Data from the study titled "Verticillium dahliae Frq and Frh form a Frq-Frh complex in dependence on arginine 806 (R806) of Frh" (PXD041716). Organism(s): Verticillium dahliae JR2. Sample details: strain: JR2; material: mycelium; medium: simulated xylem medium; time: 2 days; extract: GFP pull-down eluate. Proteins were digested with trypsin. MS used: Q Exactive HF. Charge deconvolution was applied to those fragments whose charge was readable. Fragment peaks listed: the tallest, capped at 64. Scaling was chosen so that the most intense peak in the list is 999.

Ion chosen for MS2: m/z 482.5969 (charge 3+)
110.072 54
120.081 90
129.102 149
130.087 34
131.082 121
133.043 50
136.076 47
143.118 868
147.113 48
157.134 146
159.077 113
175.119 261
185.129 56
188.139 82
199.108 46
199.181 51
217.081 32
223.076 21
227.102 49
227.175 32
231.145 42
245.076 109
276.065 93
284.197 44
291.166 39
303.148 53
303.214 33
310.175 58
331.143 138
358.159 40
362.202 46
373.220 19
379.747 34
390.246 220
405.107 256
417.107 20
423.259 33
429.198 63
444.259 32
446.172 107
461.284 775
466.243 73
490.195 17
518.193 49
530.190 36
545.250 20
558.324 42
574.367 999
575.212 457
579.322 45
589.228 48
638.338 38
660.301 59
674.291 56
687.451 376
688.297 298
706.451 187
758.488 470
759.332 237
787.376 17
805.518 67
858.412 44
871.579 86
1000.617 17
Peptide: [Carbamidomethyl]-IC[Carbamidomethyl]DEIAIIASKR - 0.90
Modified residues: carbamidomethylation on the N-terminus and carbamidomethylation on C2
Elemental formula: C61H108N18O20S
Calculated monoisotopic mass: 1444.7708 Da
Explained intensity: 82%
Precursor neutral mass: 1444.769 Da
Ions assigned:
110.072 54 ?
120.081 90 ?
129.102 149 ?
130.087 34 ?
131.082 121 int. AS-CO
133.043 50 Imm-C(cam)
136.076 47 ?
143.118 868 a1+
147.113 48 ?
157.134 146 int. IA-CO
159.077 113 int. AS
175.119 261 y1+
185.129 56 int. IA
188.139 82 ?
199.108 46 ?
199.181 51 int. II-CO
217.081 32 int. DE-CO
223.076 21 ?
227.102 49 ?
227.175 32 int. II
231.145 42 y4++
245.076 109 int. DE
276.065 93 int. C[Carbamidomethyl]D
284.197 44 ?
291.166 39 ?
303.148 53 a2+
303.214 33 y2+
310.175 58 ?
331.143 138 b2+
358.159 40 int. DEI
362.202 46 ?
373.220 19 y3-NH3+
379.747 34 y7++
390.246 220 y3+
405.107 256 int. C[Carbamidomethyl]DE
417.107 20 ?
423.259 33 ?
429.198 63 int. DEIA
444.259 32 y4-NH3+
446.172 107 b3+
461.284 775 y4+
466.243 73 ?
490.195 17 ?
518.193 49 int. C[Carbamidomethyl]DEI
530.190 36 ?
545.250 20 ?
558.324 42 y10++
574.367 999 y5+
575.212 457 b4+
579.322 45 ?
589.228 48 ?
638.338 38 y11++
660.301 59 a5+
674.291 56 ?
687.451 376 y6+
688.297 298 b5+
706.451 187 ?
758.488 470 y7+
759.332 237 b6+
787.376 17 ?
805.518 67 ?
858.412 44 ?
871.579 86 y8+
1000.617 17 y9+